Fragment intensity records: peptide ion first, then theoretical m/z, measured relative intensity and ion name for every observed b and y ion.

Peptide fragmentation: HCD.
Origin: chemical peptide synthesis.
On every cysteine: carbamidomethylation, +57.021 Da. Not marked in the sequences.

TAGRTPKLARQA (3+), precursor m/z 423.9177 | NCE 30
173.09	130	b2+
244.13	20	b5++
279.67	30	y5++
343.72	30	y6++
356.71	20	b7++
374.21	50	y3+
386.21	50	b4+
392.25	30	y7++
413.25	70	b8++
442.77	10	y8++
445.25	350	y4+
487.26	60	b5+
526.82	20	b10++
549.33	999	y10++
558.34	470	y5+
584.85	769	y11++
686.43	70	y6+
712.41	80	b7+
783.48	30	y7+
884.53	20	y8+

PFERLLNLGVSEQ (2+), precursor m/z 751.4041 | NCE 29
147.08	999	y1+
245.13	40	b2+
276.12	160	y2+
363.15	380	y3+
374.17	20	b3+
435.75	90	b7++
462.22	50	y4+
492.29	60	b8++
519.24	120	y5+
520.80	250	b9++
530.27	70	b4+
570.33	110	b10++
613.85	140	b11++
632.33	80	y6+
643.36	80	b5+
678.37	60	b12++
746.37	70	y7+
756.44	280	b6+
859.45	10	y8+
870.48	270	b7+
983.57	350	b8+
1040.59	390	b9+
1128.64	40	y10+
1139.66	839	b10+
1226.69	270	b11+
1257.68	60	y11+
1355.73	370	b12+
1404.75	30	y12+

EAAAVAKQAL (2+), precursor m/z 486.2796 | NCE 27
132.10	340	y1+
201.09	340	b2+
203.14	150	y2+
272.12	270	b3+
315.20	100	y6++
331.20	100	y3+
343.16	210	b4+
350.72	40	y7++
385.21	30	b8++
386.24	40	y8++
420.73	30	b9++
442.23	90	b5+
459.29	220	y4+
530.33	999	y5+
629.40	559	y6+
641.36	50	b7+
700.44	290	y7+
769.42	70	b8+
771.47	230	y8+
840.46	70	b9+
842.51	10	y9+

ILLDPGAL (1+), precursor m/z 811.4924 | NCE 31
132.10	20	y1+
203.14	30	y2+
227.18	230	b2+
260.16	30	y3+
340.26	30	b3+
357.21	999	y4+
455.29	100	b4+
472.24	140	y5+
680.40	70	b7+

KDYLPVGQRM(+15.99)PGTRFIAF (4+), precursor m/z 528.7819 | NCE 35
166.09	999	y1+
237.12	90	y2+
244.13	140	b2+
309.17	20	b5++
407.19	80	b3+
520.28	260	b4+
529.29	50	b9++
539.28	30	b14+++
588.31	40	b15+++
602.81	20	b10++
617.33	80	b5+
626.00	70	b16+++
649.68	70	b17+++
670.35	20	y11++
698.86	140	y12++
716.40	40	b6+
748.40	30	y13++
754.42	10	y6+
796.92	20	y14++

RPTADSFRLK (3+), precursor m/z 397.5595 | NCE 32
147.11	210	y1+
178.11	10	b3++
254.16	529	b2+
260.20	90	y2+
271.14	30	b5++
282.19	100	y4++
314.66	10	b6++
325.70	579	y5++
355.21	749	b3+
383.22	80	y6++
388.19	20	b7++
416.30	380	y3+
418.73	20	y7++
426.25	599	b4+
466.24	559	b8++
517.79	50	y9++
522.78	100	b9++
541.27	999	b5+
563.37	579	y4+
628.30	160	b6+
650.40	759	y5+
765.43	430	y6+
775.37	90	b7+
836.46	120	y7+
937.51	70	y8+
1034.56	30	y9+

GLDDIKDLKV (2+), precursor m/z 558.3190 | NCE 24
118.09	60	y1+
171.11	330	b2+
246.18	190	y2+
286.14	150	b3+
358.24	10	y6++
359.27	999	y3+
401.17	210	b4+
415.75	70	y7++
473.27	330	y8++
474.29	80	y4+
499.78	410	b9++
514.25	170	b5+
529.81	70	y9++
602.39	170	y5+
642.35	20	b6+
715.47	100	y6+
757.37	829	b7+
830.50	70	y7+
870.46	380	b8+
945.53	220	y8+
998.55	50	b9+

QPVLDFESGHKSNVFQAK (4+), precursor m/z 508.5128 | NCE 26
147.11	46	y1+
218.15	46	y2+
346.21	31	y3+
401.55	215	y11+++
444.56	15	y12+++
461.26	15	y8++
493.28	215	y4+
493.58	307	y13+++
529.79	123	y9++
531.93	707	y14+++
553.30	31	b5+
558.30	246	y10++
569.62	753	y15+++
592.35	15	y5+
601.82	999	y11++
602.64	230	y16+++
605.30	15	b16+++
635.00	31	y17+++
666.34	430	y12++
700.37	15	b6+
706.39	31	y6+
739.87	338	y13++
793.42	77	y7+
797.39	538	y14++
853.93	108	y15++
921.52	61	y8+